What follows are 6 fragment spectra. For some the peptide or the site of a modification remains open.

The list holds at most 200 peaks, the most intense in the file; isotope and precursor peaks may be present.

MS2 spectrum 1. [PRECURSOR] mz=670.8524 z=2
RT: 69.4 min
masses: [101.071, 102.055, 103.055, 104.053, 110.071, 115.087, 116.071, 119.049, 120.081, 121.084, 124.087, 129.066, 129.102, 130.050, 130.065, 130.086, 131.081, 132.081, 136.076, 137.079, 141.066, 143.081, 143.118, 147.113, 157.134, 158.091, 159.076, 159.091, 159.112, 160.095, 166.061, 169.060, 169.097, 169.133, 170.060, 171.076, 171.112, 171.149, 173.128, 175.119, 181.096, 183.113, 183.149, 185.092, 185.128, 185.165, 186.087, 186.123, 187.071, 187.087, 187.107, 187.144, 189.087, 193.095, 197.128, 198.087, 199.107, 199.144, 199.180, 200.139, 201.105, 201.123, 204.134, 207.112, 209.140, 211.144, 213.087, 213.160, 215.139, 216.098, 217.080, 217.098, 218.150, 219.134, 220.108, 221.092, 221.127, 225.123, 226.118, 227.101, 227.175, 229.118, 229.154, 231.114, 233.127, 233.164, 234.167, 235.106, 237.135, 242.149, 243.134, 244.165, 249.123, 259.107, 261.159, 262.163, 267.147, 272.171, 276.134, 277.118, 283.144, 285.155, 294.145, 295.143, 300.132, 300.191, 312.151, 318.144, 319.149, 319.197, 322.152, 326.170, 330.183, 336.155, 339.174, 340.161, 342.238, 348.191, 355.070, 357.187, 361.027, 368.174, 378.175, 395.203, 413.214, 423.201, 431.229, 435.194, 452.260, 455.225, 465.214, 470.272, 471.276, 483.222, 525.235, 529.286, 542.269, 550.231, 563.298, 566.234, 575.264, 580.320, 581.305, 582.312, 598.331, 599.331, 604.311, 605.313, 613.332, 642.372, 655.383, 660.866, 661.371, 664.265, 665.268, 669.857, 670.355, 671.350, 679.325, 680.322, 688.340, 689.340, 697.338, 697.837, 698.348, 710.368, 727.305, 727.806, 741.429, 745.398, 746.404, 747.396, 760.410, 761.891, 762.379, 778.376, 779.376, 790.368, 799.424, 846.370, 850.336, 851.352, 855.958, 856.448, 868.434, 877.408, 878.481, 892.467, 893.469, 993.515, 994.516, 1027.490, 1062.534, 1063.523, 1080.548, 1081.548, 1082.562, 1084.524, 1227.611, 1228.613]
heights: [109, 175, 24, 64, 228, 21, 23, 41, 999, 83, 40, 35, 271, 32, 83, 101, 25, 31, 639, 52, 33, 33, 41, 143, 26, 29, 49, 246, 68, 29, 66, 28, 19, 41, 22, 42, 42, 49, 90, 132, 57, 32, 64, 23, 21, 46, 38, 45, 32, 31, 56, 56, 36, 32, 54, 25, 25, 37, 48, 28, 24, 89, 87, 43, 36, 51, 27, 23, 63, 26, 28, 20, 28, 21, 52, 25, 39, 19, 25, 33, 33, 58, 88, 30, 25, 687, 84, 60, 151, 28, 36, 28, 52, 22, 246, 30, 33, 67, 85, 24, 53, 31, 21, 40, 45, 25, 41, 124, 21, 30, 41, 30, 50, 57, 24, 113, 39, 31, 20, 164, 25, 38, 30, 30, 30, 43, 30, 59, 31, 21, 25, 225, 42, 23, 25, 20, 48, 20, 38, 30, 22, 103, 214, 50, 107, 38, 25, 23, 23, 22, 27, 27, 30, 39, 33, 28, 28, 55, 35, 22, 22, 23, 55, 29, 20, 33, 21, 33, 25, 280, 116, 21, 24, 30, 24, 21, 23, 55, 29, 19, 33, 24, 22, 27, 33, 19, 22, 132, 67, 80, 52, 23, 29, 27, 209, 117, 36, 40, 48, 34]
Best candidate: IFSTFFQLH(ox)GK (high)
Labelled peaks: 101.071 imm. Q, 110.071 imm. H, 120.081 imm. F, 121.084 imm. F 13C, 129.102 y1-H2O, 130.086 y1-NH3, 147.113 y1, 171.076 internal ST-H2O, 186.123 y2-H2O, 187.107 y2-NH3, 189.087 internal ST, 204.134 y2, 207.112 internal FS-CO, 217.098 internal FS-H2O, 221.127 internal TF-CO, 231.114 internal TF-H2O, 233.164 a2, 234.167 a2 13C, 235.106 internal FS, 242.149 internal QL, 249.123 internal TF, 261.159 b2, 262.163 b2 13C, 267.147 internal FF-CO, 276.134 internal FQ, 295.143 internal FF, 318.144 internal FST-H2O, 319.149 internal FST-H2O 13C, 330.183 b3-H2O, 336.155 internal FST, 340.161 y3-NH3, 348.191 b3, 357.187 y3, 395.203 internal QLH(ox), 423.201 internal FFQ, 431.229 b4-H2O, 452.260 y4-H2O, 470.272 y4, 471.276 y4 13C, 483.222 internal FSTF, 542.269 internal FQLH(ox), 581.305 y5-NH3, 582.312 y5-NH3 13C, 598.331 y5, 599.331 y5 13C, 745.398 y6, 746.404 y6 13C, 892.467 y7, 893.469 y7 13C, 993.515 y8, 994.516 y8 13C, 1062.534 y9-H2O, 1063.523 y9-NH3, 1080.548 y9, 1081.548 y9 13C, 1227.611 y10, 1228.613 y10 13C

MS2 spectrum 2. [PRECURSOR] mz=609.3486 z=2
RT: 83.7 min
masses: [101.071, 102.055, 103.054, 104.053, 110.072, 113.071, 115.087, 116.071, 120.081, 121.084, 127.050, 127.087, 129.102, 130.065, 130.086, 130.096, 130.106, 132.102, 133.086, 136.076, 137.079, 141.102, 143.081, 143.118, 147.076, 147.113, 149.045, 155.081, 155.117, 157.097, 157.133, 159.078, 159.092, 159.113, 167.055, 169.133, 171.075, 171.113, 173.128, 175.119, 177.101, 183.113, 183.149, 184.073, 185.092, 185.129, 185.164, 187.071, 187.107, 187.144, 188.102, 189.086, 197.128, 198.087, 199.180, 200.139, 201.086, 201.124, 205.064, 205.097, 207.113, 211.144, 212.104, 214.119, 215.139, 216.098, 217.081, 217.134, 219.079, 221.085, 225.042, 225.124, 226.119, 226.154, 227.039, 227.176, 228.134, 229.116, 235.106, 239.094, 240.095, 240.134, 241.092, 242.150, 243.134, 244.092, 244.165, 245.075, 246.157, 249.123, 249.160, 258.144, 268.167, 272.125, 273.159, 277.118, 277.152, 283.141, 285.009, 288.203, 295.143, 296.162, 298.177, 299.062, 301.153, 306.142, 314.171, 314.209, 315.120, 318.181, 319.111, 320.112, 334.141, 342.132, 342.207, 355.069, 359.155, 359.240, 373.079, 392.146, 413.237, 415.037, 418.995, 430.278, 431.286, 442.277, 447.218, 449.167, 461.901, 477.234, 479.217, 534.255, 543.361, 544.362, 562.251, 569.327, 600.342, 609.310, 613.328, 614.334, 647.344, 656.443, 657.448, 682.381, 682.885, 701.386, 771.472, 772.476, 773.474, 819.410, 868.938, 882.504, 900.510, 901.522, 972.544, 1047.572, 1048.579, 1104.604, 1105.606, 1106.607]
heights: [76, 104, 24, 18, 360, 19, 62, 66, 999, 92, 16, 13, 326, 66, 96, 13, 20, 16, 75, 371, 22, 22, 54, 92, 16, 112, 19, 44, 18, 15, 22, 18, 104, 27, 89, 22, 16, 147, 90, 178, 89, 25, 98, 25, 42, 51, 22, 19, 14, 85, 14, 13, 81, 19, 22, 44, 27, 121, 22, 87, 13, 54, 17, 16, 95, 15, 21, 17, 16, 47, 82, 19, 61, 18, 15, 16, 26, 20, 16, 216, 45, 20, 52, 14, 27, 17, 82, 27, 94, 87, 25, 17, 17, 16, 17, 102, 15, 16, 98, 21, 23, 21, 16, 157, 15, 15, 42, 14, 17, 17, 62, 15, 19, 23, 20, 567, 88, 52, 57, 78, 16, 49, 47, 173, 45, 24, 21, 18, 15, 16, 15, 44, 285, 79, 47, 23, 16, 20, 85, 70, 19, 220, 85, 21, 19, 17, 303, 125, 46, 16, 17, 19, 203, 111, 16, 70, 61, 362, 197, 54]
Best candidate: IGFEDILAIAR (very high)
Labelled peaks: 102.055 imm. E, 120.081 imm. F, 121.084 imm. F 13C, 143.118 a2, 171.113 b2, 175.119 y1, 246.157 y2, 318.181 b3, 334.141 internal GFE, 359.240 y3, 392.146 internal FED, 413.237 internal DILA, 430.278 y4, 431.286 y4 13C, 449.167 internal GFED, 534.255 a5, 543.361 y5, 544.362 y5 13C, 562.251 b5, 600.342 precursor-H2O++, 656.443 y6, 657.448 y6 13C, 771.472 y7, 772.476 y7 13C, 773.474 y7 13C2, 882.504 y8-H2O, 900.510 y8, 972.544 b9, 1104.604 y10, 1105.606 y10 13C, 1106.607 y10 13C2

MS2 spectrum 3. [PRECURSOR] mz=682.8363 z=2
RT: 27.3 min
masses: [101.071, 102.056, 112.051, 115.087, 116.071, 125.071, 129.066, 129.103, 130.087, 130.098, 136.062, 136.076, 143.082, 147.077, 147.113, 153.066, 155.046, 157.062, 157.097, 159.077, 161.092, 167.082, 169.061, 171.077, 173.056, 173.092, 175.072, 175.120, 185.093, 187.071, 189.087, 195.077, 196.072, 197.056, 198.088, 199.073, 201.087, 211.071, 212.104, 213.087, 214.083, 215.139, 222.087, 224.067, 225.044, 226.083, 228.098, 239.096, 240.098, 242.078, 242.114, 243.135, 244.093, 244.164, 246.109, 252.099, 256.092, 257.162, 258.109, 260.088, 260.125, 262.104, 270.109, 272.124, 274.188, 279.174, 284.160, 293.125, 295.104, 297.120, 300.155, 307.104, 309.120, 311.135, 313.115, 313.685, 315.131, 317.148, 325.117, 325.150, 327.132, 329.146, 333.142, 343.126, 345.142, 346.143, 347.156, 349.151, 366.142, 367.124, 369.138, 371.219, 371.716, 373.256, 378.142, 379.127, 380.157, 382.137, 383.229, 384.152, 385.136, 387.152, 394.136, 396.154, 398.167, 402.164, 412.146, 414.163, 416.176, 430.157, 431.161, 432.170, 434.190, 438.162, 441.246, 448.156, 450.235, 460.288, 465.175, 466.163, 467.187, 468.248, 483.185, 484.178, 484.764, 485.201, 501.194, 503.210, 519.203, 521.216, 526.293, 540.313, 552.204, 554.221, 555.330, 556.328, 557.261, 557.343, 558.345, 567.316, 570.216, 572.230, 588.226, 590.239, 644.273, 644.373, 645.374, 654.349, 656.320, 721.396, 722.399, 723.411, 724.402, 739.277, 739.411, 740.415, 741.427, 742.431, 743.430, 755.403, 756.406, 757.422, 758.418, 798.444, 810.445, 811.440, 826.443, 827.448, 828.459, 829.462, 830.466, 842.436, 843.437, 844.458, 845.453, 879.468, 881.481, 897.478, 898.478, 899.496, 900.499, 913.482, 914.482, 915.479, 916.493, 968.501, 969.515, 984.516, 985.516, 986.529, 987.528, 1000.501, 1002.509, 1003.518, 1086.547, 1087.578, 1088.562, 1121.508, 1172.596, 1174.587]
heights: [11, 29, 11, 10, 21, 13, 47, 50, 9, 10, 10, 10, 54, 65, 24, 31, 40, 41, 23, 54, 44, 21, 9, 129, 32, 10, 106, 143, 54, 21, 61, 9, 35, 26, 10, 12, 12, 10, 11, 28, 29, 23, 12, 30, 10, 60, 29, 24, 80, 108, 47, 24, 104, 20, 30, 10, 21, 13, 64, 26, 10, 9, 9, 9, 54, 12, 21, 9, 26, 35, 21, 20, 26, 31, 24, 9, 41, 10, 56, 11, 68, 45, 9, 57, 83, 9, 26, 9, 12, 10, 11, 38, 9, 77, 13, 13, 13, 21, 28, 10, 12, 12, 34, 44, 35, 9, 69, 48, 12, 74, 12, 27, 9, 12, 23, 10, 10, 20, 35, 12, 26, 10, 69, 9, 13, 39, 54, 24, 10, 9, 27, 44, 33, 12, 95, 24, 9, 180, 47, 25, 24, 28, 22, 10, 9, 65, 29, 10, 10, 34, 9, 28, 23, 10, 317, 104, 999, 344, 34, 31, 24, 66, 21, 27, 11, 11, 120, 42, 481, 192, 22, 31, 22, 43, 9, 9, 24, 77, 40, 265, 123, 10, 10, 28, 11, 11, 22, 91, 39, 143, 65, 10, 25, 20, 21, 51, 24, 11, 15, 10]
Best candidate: unidentified

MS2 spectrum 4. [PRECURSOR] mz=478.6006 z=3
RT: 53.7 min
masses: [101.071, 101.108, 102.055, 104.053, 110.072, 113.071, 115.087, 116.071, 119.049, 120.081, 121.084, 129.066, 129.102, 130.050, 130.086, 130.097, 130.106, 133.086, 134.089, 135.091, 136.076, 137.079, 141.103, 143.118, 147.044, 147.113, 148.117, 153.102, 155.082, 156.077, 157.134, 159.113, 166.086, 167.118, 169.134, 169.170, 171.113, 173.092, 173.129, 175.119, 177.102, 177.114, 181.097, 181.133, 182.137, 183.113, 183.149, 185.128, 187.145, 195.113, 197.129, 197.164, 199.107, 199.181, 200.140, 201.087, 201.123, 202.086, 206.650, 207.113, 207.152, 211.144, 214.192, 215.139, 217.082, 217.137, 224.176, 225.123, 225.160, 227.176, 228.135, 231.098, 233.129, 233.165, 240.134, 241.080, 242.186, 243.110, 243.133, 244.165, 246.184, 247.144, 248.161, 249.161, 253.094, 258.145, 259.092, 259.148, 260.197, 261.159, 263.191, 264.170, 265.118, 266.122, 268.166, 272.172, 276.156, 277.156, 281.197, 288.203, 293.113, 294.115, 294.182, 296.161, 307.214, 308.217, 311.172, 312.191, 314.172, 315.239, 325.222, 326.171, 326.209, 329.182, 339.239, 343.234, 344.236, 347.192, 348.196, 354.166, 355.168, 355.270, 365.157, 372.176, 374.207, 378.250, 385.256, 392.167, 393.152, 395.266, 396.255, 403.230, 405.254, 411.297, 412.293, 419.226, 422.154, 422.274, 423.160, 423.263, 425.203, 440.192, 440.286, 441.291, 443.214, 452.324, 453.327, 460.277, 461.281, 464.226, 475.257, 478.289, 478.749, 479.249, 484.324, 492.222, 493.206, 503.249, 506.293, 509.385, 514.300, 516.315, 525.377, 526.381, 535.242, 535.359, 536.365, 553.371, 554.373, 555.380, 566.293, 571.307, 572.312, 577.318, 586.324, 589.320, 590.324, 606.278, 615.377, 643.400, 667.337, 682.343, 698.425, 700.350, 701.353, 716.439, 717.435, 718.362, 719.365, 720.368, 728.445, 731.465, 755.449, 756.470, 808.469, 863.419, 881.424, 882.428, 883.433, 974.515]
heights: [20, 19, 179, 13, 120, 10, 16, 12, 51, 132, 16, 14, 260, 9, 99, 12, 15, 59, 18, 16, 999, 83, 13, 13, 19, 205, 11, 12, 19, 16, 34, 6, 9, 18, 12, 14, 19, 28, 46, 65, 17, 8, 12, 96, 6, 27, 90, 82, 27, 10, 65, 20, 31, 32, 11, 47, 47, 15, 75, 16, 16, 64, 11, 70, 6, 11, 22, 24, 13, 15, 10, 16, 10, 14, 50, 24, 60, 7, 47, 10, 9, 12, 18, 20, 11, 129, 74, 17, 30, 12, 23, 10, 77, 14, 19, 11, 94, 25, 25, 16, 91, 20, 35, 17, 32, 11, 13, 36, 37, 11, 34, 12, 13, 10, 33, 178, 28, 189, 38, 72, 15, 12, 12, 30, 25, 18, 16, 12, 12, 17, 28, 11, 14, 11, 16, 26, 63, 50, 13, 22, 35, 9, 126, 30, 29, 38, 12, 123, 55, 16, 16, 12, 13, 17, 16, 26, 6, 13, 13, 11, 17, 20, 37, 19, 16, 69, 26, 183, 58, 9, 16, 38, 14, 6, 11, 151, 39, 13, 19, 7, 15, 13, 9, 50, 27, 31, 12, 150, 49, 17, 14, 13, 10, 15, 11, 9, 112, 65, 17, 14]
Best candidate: KLTPIYEELAQ(deam)K (very high)
Labelled peaks: 101.108 a1, 102.055 imm. E, 129.102 y1-H2O, 130.086 y1-NH3, 136.076 imm. Y, 137.079 imm. Y 13C, 147.113 y1, 148.117 y1 13C, 157.134 internal LA-CO, 171.113 internal TP-CO, 173.092 internal AQ(deam)-CO, 181.097 internal TP-H2O, 183.149 internal PI-CO, 185.128 internal LA, 187.145 internal LT-CO, 197.129 internal LT-H2O, 199.107 internal TP, 201.087 internal AQ(deam), 211.144 internal PI, 214.192 a2, 215.139 internal LT, 224.176 b2-H2O, 225.123 internal EL-H2O, 225.160 b2-NH3, 231.098 internal EE-CO, 241.080 internal EE-H2O, 242.186 b2, 243.133 internal EL, 249.161 internal IY-CO, 258.145 y2-H2O, 259.092 internal EE, 259.148 y2-H2O 13C, 265.118 internal YE-CO, 266.122 internal YE-CO 13C, 276.156 y2, 277.156 internal IY, 293.113 internal YE, 294.115 internal YE 13C, 294.182 internal LTP-H2O, 296.161 internal ELA-H2O, 312.191 internal LTP, 314.172 internal ELA, 315.239 a3, 325.222 b3-H2O, 326.209 b3-NH3, 329.182 y3-H2O, 343.234 b3, 344.236 b3 13C, 347.192 y3, 348.196 y3 13C, 354.166 internal EEL-H2O, 355.168 internal EEL-H2O 13C, 372.176 internal EEL, 374.207 internal PIY, 412.293 a4, 422.154 internal YEE, 422.274 b4-H2O, 423.160 internal YEE 13C, 423.263 b4-NH3, 440.286 b4, 441.291 b4 13C, 443.214 internal EELA, 460.277 y4, 461.281 y4 13C, 475.257 internal TPIY, 503.249 internal PIYE, 525.377 a5, 526.381 a5 13C, 535.242 internal IYEE, 535.359 b5-H2O, 536.365 b5-H2O 13C, 553.371 b5, 554.373 b5 13C, 555.380 b5 13C2, 571.307 y5-H2O, 572.312 y5-H2O 13C, 589.320 y5, 590.324 y5 13C, 698.425 b6-H2O, 700.350 y6-H2O, 701.353 y6-H2O 13C, 716.439 b6, 718.362 y6, 719.365 y6 13C, 720.368 y6 13C2, 863.419 y7-H2O, 881.424 y7, 882.428 y7 13C, 883.433 y7 13C2, 974.515 b8

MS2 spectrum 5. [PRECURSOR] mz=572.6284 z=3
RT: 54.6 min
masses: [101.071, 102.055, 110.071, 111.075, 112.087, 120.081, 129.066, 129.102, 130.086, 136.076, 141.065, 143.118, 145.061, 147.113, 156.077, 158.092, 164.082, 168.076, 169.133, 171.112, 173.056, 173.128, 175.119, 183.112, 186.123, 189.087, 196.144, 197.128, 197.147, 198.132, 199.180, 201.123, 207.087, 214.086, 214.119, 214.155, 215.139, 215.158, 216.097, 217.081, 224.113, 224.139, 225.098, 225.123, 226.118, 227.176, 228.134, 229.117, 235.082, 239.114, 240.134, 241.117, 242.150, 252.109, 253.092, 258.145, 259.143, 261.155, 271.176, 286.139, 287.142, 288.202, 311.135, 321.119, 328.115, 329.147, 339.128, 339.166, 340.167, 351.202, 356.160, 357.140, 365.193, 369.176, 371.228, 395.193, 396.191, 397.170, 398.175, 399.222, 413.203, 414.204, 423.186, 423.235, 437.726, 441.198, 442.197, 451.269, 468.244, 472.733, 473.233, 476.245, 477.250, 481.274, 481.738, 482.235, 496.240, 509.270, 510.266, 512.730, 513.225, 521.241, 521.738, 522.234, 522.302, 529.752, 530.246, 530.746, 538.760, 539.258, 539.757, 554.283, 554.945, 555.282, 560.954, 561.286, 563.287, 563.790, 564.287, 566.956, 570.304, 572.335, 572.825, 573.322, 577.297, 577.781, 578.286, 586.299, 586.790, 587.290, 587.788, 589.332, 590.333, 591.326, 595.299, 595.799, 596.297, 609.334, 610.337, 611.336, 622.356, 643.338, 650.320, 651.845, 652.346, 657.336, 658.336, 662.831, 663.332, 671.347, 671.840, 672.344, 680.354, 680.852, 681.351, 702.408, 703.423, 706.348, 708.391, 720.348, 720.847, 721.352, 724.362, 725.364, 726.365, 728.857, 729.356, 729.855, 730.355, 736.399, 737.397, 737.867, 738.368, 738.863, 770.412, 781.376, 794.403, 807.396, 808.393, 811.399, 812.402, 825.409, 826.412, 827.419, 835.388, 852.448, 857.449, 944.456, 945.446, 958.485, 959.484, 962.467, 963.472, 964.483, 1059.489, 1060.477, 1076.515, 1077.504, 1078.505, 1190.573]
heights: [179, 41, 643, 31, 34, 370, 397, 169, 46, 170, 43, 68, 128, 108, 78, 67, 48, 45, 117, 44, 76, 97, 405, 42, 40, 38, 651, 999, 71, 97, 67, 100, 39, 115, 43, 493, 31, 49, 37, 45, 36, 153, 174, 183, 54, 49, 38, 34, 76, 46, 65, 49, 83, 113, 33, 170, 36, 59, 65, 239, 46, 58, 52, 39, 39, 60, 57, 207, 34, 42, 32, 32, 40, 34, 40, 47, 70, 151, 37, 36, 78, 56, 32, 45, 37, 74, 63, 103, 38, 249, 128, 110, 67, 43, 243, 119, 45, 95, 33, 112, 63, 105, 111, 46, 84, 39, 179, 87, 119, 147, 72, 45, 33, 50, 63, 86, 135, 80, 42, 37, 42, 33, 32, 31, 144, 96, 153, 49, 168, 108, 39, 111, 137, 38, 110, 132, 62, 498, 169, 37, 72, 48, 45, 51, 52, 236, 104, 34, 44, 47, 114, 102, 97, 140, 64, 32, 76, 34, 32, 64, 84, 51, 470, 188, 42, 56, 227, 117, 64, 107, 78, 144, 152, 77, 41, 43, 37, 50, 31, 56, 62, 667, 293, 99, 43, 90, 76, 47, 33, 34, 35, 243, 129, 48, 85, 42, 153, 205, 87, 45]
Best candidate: QIN(deam)GLLNHTDSAYIR (very high)
Labelled peaks: 101.071 a1, 110.071 imm. H, 111.075 imm. H 13C, 112.087 imm. R-NH3, 136.076 imm. Y, 143.118 internal GL-CO, 145.061 internal N(deam)G-CO, 158.092 y1-NH3, 171.112 internal GL, 173.056 internal N(deam)G, 175.119 y1, 189.087 internal TD-CO, 199.180 internal LL-CO, 201.123 internal IN(deam)-CO, 214.155 a2, 215.158 a2 13C, 217.081 internal TD, 224.113 internal NH-CO, 224.139 b2-H2O, 225.123 b2-NH3, 227.176 internal LL, 228.134 internal LN, 229.117 internal IN(deam), 239.114 internal HT, 242.150 b2, 252.109 internal NH, 271.176 y2-NH3, 286.139 internal IN(deam)G, 287.142 internal IN(deam)G 13C, 288.202 y2, 339.166 b3-H2O, 340.167 b3-H2O 13C, 365.193 internal LNH, 396.191 b4-H2O, 397.170 b4-NH3, 398.175 b4-NH3 13C, 399.222 internal IN(deam)GL, 437.726 b8-NH3++, 451.269 y3, 472.733 y8-H2O++, 473.233 y8-H2O++ 13C, 481.738 y8++, 482.235 y8++ 13C, 509.270 b5-H2O, 522.302 y4, 529.752 y9-H2O++, 530.246 y9-NH3++, 530.746 y9-NH3++ 13C, 538.760 y9++, 539.258 y9++ 13C, 539.757 y9++ 13C2, 566.956 precursor-NH3+++, 586.299 y10-H2O++, 586.790 y10-NH3++, 587.290 y10-NH3++ 13C, 587.788 y10-NH3++ 13C2, 591.326 y5-H2O, 595.299 y10++, 595.799 y10++ 13C, 596.297 y10++ 13C2, 609.334 y5, 610.337 y5 13C, 611.336 y5 13C2, 622.356 b6-H2O, 651.845 y11++, 652.346 y11++ 13C, 671.347 y12-H2O++, 671.840 y12-NH3++, 672.344 y12-NH3++ 13C, 680.354 y12++, 680.852 y12++ 13C, 681.351 y12++ 13C2, 706.348 y6-H2O, 724.362 y6, 725.364 y6 13C, 726.365 y6 13C2, 728.857 y13-H2O++, 729.356 y13-NH3++, 729.855 y13-NH3++ 13C, 730.355 y13-NH3++ 13C2, 736.399 b7-H2O, 737.397 b7-H2O 13C, 737.867 y13++, 738.368 y13++ 13C, 738.863 y13++ 13C2, 794.403 y14++, 807.396 y7-H2O, 808.393 y7-H2O 13C, 825.409 y7, 826.412 y7 13C, 827.419 y7 13C2, 944.456 y8-H2O, 945.446 y8-NH3, 962.467 y8, 963.472 y8 13C, 964.483 y8 13C2, 1059.489 y9-NH3, 1076.515 y9

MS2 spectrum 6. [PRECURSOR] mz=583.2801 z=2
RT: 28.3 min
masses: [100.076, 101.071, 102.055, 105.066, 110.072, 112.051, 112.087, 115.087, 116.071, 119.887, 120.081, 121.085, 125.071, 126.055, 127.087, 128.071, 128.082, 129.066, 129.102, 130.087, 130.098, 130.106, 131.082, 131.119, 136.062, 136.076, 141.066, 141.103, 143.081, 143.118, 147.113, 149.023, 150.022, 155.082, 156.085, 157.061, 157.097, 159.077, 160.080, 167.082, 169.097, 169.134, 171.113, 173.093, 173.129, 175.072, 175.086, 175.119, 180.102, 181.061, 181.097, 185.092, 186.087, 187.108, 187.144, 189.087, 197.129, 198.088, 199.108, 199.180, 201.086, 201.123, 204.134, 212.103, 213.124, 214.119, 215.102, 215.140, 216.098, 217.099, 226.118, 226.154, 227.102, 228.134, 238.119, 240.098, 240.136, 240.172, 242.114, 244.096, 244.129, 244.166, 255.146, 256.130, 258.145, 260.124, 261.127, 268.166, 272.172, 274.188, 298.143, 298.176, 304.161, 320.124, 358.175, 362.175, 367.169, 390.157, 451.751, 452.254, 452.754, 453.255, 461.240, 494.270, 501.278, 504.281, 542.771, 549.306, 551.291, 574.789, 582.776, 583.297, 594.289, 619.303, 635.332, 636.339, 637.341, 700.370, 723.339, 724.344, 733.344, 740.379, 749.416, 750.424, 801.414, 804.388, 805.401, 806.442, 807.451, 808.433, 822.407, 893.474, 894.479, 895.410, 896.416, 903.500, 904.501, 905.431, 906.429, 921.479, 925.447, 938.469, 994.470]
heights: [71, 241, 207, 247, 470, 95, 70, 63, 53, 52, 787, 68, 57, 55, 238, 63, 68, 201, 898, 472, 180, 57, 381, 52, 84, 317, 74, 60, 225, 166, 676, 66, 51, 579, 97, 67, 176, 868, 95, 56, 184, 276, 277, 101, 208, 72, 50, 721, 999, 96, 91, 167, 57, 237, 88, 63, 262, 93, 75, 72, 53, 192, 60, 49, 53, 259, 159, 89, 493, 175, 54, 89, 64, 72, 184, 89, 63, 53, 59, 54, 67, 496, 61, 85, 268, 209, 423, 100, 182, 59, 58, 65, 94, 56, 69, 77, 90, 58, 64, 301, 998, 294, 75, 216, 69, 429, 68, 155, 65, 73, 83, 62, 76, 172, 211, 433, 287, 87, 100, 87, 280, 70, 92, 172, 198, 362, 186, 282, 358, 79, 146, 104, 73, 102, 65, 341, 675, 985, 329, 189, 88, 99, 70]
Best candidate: LM(ox)TANDSLER (very high)
Labelled peaks: 102.055 imm. E, 112.087 imm. R-NH3, 175.119 y1, 197.129 b2-CH4SO, 261.127 b2, 298.176 b3-CH4SO, 304.161 y2, 358.175 y6-H2O++, 362.175 b3, 504.281 y4, 619.303 y5, 733.344 y6, 804.388 y7, 905.431 y8, 906.429 y8 13C

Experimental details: Taxon: Drosophila melanogaster. Proteins were digested with trypsin. The spectra come from Q Exactive, and fragmentation was by HCD.